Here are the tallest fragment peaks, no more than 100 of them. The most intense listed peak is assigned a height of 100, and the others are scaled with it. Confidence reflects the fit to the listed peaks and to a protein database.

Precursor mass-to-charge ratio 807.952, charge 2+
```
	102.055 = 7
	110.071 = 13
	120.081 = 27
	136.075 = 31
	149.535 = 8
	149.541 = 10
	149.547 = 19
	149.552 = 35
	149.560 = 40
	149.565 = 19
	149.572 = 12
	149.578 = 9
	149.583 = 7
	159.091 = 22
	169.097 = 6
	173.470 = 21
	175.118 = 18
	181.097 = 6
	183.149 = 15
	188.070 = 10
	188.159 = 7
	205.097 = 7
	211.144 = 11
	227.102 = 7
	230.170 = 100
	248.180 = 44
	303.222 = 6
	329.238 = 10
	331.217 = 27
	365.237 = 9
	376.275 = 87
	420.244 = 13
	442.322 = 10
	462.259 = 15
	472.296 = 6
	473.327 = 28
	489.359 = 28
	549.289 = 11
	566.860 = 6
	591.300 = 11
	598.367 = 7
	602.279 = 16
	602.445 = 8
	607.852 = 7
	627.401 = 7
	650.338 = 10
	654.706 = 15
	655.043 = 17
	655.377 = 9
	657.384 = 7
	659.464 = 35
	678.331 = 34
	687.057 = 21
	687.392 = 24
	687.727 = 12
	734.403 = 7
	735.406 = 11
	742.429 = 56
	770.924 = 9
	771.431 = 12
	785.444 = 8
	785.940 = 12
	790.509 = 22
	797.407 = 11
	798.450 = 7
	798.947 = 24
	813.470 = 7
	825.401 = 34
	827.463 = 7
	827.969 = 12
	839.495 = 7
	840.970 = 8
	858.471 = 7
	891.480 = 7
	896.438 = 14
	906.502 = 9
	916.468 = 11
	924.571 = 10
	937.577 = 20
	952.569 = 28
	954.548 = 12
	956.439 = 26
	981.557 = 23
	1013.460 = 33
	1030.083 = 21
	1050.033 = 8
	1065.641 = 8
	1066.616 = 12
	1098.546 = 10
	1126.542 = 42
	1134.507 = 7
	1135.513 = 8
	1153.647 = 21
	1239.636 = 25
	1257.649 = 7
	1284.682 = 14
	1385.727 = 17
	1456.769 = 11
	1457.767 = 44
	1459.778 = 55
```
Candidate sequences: {"[TMT6plex]-TMSEFMGLIK[TMT6plex]": "99%"}
Modifications: a TMT 6/10/11-plex tag on the N-terminus and a TMT 6/10/11-plex tag on K10; Chemical formula: C67[13C]8H125N13[15N]2O19S2; Calculated monoisotopic mass: 1613.8927 Da; Explained intensity: 39%; Backbone bonds with an ion: 9 of 9; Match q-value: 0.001; Protein match: homogentisate 1,2-dioxygenase (CTHT_0044520, G0S946); Position in protein: 358-367; Protein's organism: Chaetomium thermophilum; Neutral mass: 1613.889 Da; Specificity: one end was not made by the enzyme; Order not fixed by the main ion series: none
Peak assignments:
tag ion: 230.170
y1+: 376.275
b8+: 1126.542
y4+: 659.464
b4+: 678.331
b5+: 825.401
b7+: 1013.460
y2+: 489.359
imm. F: 120.081
b1+: 331.217
b6+: 956.439
b9+: 1239.636
precursor-H2O++: 798.947
y5+: 790.509
y8+: 1153.647
y6+: 937.577
b2+: 462.259
y9+: 1284.682
y7+: 1066.616
a5+: 797.407
b3+: 549.289
a4+: 650.338
a8+: 1098.546
y3+: 602.445
imm. E: 102.055
a1+: 303.222

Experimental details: Source species: Thermochaetoides thermophila. Experimental condition: strain: CGMCC 3.17990; material: mycelium; medium: CCM medium; time: 3 days growth; temperature: 30, 50 and 55 °C mixed in one TMT set; fraction: 2. Digestion protease: trypsin. The peptide ions were fragmented by HCD; the mass spectrometer was Q Exactive Plus.